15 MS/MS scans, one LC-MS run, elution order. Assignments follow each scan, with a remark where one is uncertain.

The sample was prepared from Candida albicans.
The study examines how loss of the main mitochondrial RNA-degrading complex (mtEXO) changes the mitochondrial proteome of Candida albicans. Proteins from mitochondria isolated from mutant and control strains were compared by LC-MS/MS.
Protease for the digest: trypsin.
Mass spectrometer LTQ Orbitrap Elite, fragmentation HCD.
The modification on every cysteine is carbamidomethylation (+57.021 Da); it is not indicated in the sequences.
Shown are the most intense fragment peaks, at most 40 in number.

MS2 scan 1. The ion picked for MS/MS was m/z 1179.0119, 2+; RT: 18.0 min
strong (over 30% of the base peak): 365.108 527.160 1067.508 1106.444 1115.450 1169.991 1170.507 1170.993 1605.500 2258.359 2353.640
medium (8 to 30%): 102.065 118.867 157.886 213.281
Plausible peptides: not identified
Observed mass: 2356.009 Da

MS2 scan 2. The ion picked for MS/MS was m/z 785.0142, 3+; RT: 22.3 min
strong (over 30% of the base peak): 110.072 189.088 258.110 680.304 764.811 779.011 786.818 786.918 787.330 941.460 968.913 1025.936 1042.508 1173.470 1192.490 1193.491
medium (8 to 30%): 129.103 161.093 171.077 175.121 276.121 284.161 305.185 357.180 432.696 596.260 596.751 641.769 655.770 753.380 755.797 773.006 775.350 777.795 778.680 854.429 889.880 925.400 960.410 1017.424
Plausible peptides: no reliable match
Observed mass: 2352.021 Da

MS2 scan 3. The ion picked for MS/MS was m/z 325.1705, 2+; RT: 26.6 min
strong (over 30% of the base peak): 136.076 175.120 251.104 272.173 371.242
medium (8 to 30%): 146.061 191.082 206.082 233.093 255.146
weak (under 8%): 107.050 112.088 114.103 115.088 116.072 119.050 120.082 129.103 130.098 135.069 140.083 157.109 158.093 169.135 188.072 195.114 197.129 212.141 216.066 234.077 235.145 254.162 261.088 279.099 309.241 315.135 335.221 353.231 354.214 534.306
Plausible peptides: no peptide assigned
Observed mass: 648.326 Da

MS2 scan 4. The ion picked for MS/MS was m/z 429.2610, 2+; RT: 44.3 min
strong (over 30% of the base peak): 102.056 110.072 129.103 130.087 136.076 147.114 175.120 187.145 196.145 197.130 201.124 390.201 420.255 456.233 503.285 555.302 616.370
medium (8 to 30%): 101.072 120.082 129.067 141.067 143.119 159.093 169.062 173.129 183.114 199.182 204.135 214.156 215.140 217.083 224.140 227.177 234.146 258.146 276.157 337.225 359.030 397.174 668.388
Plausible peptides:
* QLLLNEK: 0.90
* QLIINEK: 0.05
Leucine and isoleucine cannot be told apart here.
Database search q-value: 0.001
Observed mass: 856.507 Da
Ions assigned for the leading candidate:
147.114  y1
276.157  y2
390.201  y3
503.285  y4
616.370  y5
129.103  y1-H2O
130.087  y1-NH3
258.146  y2-H2O
224.140  b2-H2O
337.225  b3-H2O
101.072  a1
214.156  a2
420.255  precursor-H2O(2+)
102.056  immonium E

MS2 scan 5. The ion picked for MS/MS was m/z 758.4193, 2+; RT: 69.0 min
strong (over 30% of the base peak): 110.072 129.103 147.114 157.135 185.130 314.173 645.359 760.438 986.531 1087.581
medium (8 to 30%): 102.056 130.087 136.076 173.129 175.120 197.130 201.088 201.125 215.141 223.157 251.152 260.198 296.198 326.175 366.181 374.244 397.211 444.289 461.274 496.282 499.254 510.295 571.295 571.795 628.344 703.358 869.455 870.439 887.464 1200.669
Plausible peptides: unidentified
Observed mass: 1514.824 Da
Seems to contain ions of: LAELTVQNPSSNLK [z=2] - y1 147.114, b2 185.130, y2 260.198, b3 314.173, y4 461.274, y6 645.359, y8 887.464, y9 986.531, y10 1087.581

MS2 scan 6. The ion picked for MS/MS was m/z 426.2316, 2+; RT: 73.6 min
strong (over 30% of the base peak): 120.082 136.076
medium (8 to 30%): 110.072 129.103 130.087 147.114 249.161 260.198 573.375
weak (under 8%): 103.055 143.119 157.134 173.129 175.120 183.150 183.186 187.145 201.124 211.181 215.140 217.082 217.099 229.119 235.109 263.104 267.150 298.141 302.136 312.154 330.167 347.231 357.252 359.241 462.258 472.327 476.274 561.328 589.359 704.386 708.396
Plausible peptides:
* FDLESLK: 0.75
* FDISEIK: 0.25
Different peptides fit this precursor.
Observed mass: 850.449 Da
Ions assigned for the leading candidate:
147.114  y1
260.198  y2
347.231  y3
476.274  y4
589.359  y5
704.386  y6
263.104  b2
129.103  y1-H2O
130.087  y1-NH3
235.109  a2
173.129  int SL-CO
201.124  int SL
217.082  int ES
229.119  int DL
330.167  int LES
120.082  immonium F

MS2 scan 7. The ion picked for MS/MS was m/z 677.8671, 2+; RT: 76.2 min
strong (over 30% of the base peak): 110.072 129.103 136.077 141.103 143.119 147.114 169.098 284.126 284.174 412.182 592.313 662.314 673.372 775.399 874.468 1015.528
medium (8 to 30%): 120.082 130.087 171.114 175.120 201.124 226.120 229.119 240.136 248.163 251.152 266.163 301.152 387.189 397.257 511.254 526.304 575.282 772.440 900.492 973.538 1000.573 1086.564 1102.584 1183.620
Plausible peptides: none found
Observed mass: 1353.720 Da

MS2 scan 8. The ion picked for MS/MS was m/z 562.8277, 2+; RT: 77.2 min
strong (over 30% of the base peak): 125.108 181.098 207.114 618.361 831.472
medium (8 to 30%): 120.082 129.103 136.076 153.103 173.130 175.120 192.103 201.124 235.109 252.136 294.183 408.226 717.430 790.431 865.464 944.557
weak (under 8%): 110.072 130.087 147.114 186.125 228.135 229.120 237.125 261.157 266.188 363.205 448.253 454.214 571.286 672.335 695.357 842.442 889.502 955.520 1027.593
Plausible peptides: no reliable match
Observed mass: 1123.641 Da

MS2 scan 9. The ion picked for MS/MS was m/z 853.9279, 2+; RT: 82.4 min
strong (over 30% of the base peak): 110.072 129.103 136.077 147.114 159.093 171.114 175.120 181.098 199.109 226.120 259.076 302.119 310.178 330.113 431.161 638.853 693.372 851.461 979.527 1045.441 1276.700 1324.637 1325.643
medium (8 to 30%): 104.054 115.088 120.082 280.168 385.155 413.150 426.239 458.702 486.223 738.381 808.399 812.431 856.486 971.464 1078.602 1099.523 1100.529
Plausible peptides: not identified
Observed mass: 1705.841 Da

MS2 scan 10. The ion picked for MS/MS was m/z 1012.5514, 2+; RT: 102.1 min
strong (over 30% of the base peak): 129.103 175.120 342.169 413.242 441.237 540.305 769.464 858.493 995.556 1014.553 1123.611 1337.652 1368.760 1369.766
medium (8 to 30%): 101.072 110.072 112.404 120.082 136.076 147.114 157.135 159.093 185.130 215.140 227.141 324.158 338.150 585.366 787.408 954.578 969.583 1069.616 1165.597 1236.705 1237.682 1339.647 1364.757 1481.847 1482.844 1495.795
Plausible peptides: unassigned
Observed mass: 2023.088 Da

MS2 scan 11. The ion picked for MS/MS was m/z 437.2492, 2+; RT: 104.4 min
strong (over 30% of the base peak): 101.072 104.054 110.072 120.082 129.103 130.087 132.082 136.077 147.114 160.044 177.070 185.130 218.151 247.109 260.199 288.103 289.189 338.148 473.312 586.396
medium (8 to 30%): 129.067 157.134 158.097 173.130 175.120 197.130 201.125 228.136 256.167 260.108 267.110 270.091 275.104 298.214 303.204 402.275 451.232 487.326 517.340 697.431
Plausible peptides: no peptide assigned
Observed mass: 872.484 Da

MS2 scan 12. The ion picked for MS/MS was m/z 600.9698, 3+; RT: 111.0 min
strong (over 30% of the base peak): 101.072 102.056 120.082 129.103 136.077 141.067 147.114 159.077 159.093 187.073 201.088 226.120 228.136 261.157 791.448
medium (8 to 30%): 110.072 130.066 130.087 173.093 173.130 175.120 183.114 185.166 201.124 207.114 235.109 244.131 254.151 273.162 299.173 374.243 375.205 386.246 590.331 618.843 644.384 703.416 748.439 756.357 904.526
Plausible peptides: unidentified
Observed mass: 1799.888 Da

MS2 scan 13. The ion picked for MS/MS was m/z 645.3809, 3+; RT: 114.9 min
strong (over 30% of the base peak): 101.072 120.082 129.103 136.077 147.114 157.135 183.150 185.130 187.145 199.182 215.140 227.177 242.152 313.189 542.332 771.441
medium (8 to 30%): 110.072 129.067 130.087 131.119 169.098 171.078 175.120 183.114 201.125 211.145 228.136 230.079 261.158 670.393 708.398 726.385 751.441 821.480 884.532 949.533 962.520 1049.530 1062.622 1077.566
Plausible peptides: no confident match
Observed mass: 1933.121 Da

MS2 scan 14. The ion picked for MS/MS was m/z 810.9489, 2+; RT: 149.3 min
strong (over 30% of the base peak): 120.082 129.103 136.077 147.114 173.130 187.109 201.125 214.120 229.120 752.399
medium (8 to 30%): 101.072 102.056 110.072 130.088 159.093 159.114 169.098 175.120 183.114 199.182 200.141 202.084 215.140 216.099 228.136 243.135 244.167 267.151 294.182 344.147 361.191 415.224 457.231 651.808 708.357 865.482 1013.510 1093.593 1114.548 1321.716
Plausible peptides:
* SIVDIDLLGSFNTVK: 0.75
* SVIDIDLLGSFNTVK: 0.20
Different peptides fit this precursor.
Observed mass: 1619.883 Da
Ions assigned for the leading candidate:
147.114  y1
752.399  y7
865.482  y8
1093.593  y10
1321.716  y12
201.125  b2
415.224  b4
129.103  y1-H2O
130.088  y1-NH3
183.114  b2-H2O
173.130  a2
216.099  int NT
229.120  int DI
344.147  int DID
457.231  int DIDL
120.082  immonium F

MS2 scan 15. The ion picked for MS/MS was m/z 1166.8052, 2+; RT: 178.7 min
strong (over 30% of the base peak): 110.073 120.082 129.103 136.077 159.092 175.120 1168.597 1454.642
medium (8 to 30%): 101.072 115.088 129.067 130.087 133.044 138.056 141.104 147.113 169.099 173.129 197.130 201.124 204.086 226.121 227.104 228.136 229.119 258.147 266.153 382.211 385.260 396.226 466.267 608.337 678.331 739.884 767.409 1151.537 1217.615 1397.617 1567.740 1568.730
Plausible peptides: none found
Observed mass: 2331.596 Da